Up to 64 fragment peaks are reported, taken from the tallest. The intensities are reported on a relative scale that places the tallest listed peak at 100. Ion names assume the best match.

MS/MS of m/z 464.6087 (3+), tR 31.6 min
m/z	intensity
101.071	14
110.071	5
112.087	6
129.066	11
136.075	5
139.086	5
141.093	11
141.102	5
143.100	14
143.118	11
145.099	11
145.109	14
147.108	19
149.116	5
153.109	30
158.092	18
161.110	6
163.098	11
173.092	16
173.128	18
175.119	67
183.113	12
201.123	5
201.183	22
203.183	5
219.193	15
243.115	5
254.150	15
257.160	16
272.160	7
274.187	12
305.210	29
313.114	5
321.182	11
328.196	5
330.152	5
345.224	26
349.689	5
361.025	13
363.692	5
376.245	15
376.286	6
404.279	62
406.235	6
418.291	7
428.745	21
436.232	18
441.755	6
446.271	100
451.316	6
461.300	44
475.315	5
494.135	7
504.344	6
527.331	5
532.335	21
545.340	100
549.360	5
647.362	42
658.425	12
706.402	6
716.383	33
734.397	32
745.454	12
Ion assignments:
y1 +R 175.119
y2 +V 274.187
y3 +A 345.224
y4 +T 446.271
y5 +V 545.340
y6 +L 658.425
y7 +S 745.454
b1 +(itraq8)-V 404.279
b2 +G 461.300
b3 +A 532.335
b4 +D 647.362
b5 +S 734.397
y1-NH3 158.092
y2-NH3 257.160
y3-NH3 328.196
y5-H2O 527.331
b5-H2O 716.383
a1 376.286
a3 504.344
a5 706.402
internal GA-CO 101.071
internal GA 129.066
internal TA 173.092
internal SL-CO 173.128
internal SL-H2O 183.113
internal SL 201.123
internal VTA-H2O 254.150
internal VTA 272.160
immonium R-NH3 112.087
cleaved tag 305.210
Leading candidate: (itraq8)-VGADSLVTAVR
ID confidence: near certain
Mods: an iTRAQ 8-plex tag on the N-terminus; Formula: C53[13C]7H106N17[15N]O19; Theoretical neutral mass: 1390.8087 Da; Bond coverage: 10 of 10; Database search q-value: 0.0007; Residues the ladder does not order: none

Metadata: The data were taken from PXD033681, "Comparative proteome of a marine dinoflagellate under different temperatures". Material from Prorocentrum donghaiense was analysed. Recorded for this sample: material: cells; medium: K medium in filtered seawater (30 psu); itraq mix: 19, 22, 25 and 28 °C, two biological replicates each. Protein digestion was performed with trypsin. The fragmentation method was HCD, and the measurements were made on Q Exactive.